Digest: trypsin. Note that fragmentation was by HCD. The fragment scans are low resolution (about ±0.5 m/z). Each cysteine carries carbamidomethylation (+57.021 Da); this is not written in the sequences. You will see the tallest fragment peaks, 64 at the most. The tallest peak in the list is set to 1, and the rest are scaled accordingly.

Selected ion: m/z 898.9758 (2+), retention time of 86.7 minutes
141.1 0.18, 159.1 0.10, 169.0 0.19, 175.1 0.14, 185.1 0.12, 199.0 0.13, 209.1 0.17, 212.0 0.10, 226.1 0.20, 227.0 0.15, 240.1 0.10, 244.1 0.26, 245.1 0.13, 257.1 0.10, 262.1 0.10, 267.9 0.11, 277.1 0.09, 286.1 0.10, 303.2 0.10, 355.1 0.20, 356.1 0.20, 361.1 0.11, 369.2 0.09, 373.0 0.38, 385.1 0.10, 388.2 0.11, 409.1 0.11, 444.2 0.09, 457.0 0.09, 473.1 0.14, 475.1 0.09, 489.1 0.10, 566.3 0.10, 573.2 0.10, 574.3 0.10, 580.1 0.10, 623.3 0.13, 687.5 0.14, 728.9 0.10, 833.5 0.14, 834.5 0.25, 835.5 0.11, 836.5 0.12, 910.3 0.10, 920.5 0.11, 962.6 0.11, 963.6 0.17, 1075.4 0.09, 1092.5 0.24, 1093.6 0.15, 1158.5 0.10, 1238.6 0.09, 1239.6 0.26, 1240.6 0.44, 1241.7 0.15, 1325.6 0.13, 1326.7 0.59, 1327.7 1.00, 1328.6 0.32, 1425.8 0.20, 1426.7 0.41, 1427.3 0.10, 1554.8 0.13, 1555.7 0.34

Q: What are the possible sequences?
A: DKEVSFEEFIVLVSR
Conf.: 0.99

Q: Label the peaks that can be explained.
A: 175.1: y1, 262.1: y2, 361.1: y3, 573.2: y5, 833.5: y7, 962.6: y8, 1238.6: y10, 1325.6: y11, 244.1: b2, 373.0: b3, 226.1: b2-18, 355.1: b3-18, 444.2: a4

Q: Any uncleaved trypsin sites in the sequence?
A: The sequence shows 1: after K2.

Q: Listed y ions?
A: y1, y2, y3, y5, y7, y8, y10 and y11.

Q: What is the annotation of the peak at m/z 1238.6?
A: The peak at m/z 1238.6 belongs to y10, i.e. the last 10 residues (FEEFIVLVSR), charge 1+.

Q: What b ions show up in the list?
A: b2 and b3.